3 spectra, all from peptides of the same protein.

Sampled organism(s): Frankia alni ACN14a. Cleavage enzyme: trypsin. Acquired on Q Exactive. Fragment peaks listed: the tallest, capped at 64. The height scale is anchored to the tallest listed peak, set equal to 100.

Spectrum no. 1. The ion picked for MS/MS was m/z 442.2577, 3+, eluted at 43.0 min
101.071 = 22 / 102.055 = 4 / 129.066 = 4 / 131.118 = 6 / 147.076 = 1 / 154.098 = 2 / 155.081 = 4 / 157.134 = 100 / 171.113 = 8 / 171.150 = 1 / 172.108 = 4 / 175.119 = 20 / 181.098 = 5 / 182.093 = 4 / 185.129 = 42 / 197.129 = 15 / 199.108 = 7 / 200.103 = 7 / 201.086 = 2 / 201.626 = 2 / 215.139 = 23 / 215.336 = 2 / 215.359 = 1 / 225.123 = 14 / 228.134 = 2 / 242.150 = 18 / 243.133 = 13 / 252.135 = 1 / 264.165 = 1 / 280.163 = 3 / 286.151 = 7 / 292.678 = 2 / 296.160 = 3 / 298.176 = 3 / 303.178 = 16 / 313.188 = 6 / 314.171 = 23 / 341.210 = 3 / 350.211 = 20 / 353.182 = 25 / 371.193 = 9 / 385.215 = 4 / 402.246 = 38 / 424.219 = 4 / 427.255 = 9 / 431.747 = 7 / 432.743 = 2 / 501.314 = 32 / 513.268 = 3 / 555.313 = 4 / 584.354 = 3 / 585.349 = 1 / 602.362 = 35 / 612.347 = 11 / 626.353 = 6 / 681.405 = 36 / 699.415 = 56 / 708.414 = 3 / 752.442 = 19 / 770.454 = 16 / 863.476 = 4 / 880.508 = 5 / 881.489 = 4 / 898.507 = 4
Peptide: ALELQAPTVVQR
Est. probability: 0.99
Interpreted peaks: 157.13 [a2] | 699.42 [y6] | 185.13 [b2] | 402.25 [y3] | 681.41 [y6-H2O] | 602.36 [y5] | 501.31 [y4] | 353.18 [internal ELQ-H2O] | 215.14 [internal LE-CO] | 314.17 [b3] | 101.07 [immonium Q] | 175.12 [y1] | 350.21 [y6 2+] | 752.44 [y7-H2O] | 242.15 [internal LQ] | 303.18 [y2] | 770.45 [y7] | 225.12 [internal LE-H2O] | 243.13 [internal LE] | 371.19 [internal ELQ] | 427.26 [b4] | 171.11 [internal PT-CO] | 199.11 [internal PT] | 200.10 [internal QA] | 286.15 [y2-NH3] | 313.19 [internal LQA] | 626.35 [b6] | 880.51 [y8-H2O] | 181.10 [internal PT-H2O] | 385.22 [y3-NH3] | 898.51 [y8] | 172.11 [internal QA-CO] | 555.31 [b5] | 881.49 [y8-NH3] | 102.06 [immonium E] | 280.16 [internal PTV-H2O] | 584.35 [y5-H2O] | 296.16 [b3-H2O] | 298.18 [internal PTV] | 201.63 [y3 2+] | 292.68 [y5-H2O 2+] | 228.13 [internal VQ]

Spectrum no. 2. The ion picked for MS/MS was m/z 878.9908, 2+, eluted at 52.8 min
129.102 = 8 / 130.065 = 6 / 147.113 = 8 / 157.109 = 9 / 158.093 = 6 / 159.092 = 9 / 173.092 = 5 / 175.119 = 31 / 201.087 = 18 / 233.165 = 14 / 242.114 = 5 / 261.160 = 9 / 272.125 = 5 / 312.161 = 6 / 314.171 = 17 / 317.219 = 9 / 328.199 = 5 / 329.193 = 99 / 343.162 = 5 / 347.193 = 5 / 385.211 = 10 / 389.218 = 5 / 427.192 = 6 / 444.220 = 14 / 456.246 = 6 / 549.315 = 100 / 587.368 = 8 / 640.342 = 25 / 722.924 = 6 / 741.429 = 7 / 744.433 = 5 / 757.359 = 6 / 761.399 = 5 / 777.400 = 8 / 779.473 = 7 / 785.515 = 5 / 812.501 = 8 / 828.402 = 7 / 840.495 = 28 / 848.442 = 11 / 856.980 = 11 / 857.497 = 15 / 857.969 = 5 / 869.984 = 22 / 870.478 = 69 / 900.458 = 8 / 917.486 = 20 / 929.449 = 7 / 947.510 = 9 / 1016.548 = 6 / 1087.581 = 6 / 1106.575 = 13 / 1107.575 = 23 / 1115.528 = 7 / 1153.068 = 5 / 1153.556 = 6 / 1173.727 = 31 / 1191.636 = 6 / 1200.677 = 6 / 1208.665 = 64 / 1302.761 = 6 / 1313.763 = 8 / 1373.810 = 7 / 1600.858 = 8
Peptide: RTGEILAVPVGDGFLGR
Est. probability: 0.99
Interpreted peaks: 549.32 [y5] | 870.48 [p-NH3 2+] | 1208.67 [b12] | 175.12 [y1] | 840.50 [b8] | 869.98 [p-H2O 2+] | 917.49 [y9] | 233.17 [internal FL-CO] | 444.22 [b4] | 261.16 [internal FL] | 157.11 [y1-H2O] | 812.50 [a8] | 1313.76 [y13] | 1600.86 [y16] | 900.46 [y9-NH3] | 741.43 [b7] | 1191.64 [b12-NH3] | 1087.58 [y11] | 158.09 [y1-NH3] | 1016.55 [y10] | 1200.68 [y12] | 427.19 [b4-NH3] | 272.13 [internal VGD] | 328.20 [y3-NH3]

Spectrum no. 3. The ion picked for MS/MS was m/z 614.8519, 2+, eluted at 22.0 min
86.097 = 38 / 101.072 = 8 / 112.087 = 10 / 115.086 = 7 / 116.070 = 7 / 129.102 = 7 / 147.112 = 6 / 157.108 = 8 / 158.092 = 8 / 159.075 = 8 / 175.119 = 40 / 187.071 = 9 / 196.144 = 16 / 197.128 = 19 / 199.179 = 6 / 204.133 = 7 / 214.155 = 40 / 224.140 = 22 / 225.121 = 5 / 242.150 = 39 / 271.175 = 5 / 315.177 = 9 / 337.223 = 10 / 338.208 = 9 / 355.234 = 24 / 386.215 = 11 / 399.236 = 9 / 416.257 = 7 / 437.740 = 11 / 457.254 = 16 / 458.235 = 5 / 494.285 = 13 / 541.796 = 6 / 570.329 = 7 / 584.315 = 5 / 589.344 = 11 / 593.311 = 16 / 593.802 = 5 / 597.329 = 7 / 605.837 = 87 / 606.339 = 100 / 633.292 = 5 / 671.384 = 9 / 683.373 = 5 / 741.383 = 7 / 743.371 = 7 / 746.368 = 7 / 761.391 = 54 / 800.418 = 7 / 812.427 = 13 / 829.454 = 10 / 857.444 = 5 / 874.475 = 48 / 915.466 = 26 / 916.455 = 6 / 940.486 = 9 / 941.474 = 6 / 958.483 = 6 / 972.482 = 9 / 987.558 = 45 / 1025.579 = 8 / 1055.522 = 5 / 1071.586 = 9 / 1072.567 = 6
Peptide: QLIIGDRQTGK
Est. probability: 0.99
Interpreted peaks: 606.34 [p-NH3 2+] | 761.39 [y7] | 874.48 [y8] | 987.56 [y9] | 214.16 [a2] | 242.15 [b2] | 86.10 [immonium L/I] | 355.23 [b3] | 224.14 [b2-H2O] | 494.29 [y9 2+] | 589.34 [y5] | 437.74 [y8 2+] | 386.22 [internal RQT] | 112.09 [immonium R-NH3] | 337.22 [b3-H2O] | 338.21 [b3-NH3] | 101.07 [a1] | 1025.58 [b9] | 159.08 [internal TG] | 743.37 [y7-H2O] | 204.13 [y2] | 129.10 [y1-H2O] | 541.80 [b10 2+] | 147.11 [y1] | 857.44 [y8-NH3] | 225.12 [b2-NH3]

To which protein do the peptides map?
ATP synthase subunit alpha (atpA, Q0RDB2).

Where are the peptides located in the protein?
RTGEILAVPVGDGFLGR (94-110), ALELQAPTVVQR (132-143), QLIIGDRQTGK (169-179).

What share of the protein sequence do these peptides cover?
Residues covered: 40; residues in the protein: 552; coverage: 7%.